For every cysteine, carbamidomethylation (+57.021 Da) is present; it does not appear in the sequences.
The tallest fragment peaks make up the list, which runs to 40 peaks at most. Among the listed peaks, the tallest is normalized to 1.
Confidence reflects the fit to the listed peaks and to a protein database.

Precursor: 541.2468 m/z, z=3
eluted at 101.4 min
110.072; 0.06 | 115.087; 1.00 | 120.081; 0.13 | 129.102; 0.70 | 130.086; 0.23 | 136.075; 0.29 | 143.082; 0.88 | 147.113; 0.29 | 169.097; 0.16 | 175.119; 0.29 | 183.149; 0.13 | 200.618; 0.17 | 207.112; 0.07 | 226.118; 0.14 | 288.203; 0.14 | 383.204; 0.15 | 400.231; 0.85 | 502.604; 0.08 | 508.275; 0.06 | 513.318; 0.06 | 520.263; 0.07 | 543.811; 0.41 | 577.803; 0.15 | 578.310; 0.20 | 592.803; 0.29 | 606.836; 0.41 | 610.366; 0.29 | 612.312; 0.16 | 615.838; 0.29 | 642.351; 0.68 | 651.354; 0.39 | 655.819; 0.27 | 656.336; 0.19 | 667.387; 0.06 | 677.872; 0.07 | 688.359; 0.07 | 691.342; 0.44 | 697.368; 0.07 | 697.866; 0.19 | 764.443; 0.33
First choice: AAAGS[Phospho]PRS[Phospho]PGPLPGAR (0.99)
Elemental formula: C62H106N22O25P2
Theoretical neutral mass: 1620.7175 Da
Share of listed intensity explained: 52%
Cleavages seen: 8 of 15
Protein's organism: Homo sapiens
Measured neutral mass: 1620.719 Da
Order not shown by the fragments: A3-S5, P6-S8, P13-A15
Fragment assignments: 175.119 y1 | 400.231 y4 | 200.618 y4^2 | 513.318 y5 | 610.366 y6 | 667.387 y7 | 764.443 y8 | 592.803 y11^2 | 143.082 b2 | 383.204 y4-NH3 | 543.811 y11-H3PO4^2 | 655.819 y13-H3PO4^2 | 691.342 y14-H3PO4^2 | 115.087 a2 | 226.118 internal-PGA

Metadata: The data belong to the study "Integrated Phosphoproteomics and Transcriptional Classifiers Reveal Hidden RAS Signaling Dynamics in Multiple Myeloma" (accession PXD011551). Origin (species): Homo sapiens. Recorded for this sample: health: multiple myeloma; strain: AMO-1; extract: phosphopeptide enrichment (Fe3+-IMAC). The proteins had been digested by trypsin. MS/MS on Q Exactive Plus, fragmentation by HCD.